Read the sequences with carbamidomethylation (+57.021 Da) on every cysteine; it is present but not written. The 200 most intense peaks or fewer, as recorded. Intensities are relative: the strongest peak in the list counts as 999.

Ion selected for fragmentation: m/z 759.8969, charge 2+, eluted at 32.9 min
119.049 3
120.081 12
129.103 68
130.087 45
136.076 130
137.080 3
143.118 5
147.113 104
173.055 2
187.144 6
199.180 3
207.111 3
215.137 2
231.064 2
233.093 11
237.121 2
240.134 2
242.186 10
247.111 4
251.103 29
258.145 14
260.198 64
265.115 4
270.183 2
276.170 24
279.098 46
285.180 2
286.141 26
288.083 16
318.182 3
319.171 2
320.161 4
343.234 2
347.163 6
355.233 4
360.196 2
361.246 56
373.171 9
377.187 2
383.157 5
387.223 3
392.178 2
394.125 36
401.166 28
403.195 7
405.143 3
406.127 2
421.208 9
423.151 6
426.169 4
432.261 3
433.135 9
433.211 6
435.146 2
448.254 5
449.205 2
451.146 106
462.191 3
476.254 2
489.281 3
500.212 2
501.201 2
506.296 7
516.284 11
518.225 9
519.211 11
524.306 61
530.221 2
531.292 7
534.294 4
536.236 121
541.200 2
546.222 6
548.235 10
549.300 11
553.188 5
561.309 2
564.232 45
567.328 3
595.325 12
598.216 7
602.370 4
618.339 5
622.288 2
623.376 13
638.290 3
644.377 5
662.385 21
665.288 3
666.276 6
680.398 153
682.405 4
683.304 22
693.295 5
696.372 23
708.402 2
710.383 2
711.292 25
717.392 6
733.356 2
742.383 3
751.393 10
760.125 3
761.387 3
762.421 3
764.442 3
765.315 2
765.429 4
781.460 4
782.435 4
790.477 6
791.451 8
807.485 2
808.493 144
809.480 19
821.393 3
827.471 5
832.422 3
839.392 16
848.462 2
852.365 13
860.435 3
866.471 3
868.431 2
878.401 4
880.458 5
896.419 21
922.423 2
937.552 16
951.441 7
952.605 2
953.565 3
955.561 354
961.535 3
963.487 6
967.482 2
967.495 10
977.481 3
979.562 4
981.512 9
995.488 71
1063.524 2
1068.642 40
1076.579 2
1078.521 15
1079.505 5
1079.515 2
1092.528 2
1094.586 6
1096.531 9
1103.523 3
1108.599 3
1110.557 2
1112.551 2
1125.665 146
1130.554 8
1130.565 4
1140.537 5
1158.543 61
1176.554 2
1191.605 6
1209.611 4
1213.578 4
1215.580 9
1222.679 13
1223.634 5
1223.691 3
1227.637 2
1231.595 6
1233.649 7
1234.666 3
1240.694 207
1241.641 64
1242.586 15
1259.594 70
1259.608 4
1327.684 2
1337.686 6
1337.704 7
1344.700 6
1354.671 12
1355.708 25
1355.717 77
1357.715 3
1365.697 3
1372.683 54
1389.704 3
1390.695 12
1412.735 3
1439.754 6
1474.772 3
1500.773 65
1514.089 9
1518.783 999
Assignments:
147.113	y1
260.198	y2
361.246	y3
524.306	y4
623.376	y5
680.398	y6
808.493	y7
955.561	y8
1068.642	y9
1125.665	y10
1240.694	y11
1355.717	y12
279.098	b2
394.125	b3
451.146	b4
564.232	b5
711.292	b6
839.392	b7
896.419	b8
995.488	b9
1158.543	b10
1259.594	b11
1372.683	b12
129.103	y1-18
130.087	y1-17
242.186	y2-18
343.234	y3-18
506.296	y4-18
662.385	y6-18
790.477	y7-18
937.552	y8-18
1222.679	y11-18
1337.704	y12-18
433.135	b4-18
546.222	b5-18
693.295	b6-18
821.393	b7-18
878.401	b8-18
977.481	b9-18
1140.537	b10-18
1354.671	b12-18
251.103	a2
423.151	a4
536.236	a5
683.304	a6
967.495	a9
1130.554	a10
1231.595	a11
751.393	parent-17^2+
1518.783	parent
173.055	internal DG
187.144	internal TL-28
215.137	internal TL
276.170	internal FK
286.141	internal DGI
288.083	internal DDG
318.182	internal GIF
320.161	internal GVY
401.166	internal DDGI
421.208	internal GVYT
432.261	internal FKGV
433.211	internal DGIF
448.254	internal KGVY
120.081	immonium F
136.076	immonium Y
137.080	immonium Y 13C
1223.691	y11-18 13C
Leading candidate: YDDGIFKGVYTLK
Probability: 0.99
Alternatives: -
Molecular formula: C72H107N15O21 | Theoretical neutral mass: 1517.7766 Da | Precursor mass error: +1.7 ppm | Matched intensity: 83% | Bond coverage: 12 of 12 | Source protein: Agglutinin domain-containing protein (E5676_scaffold266G001170, A0A5A7TF97) | Species: Cucumis melo | Observed mass: 1517.779 Da | Order not shown by the fragments: none

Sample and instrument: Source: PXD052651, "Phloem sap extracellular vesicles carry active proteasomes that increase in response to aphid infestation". The sample analysed here came from Cucumis melo var. momordica. Recorded for this sample: material: phloem sap extracellular vesicles. Peptides were generated by digestion with trypsin. The peptides were measured on TripleTOF 5600.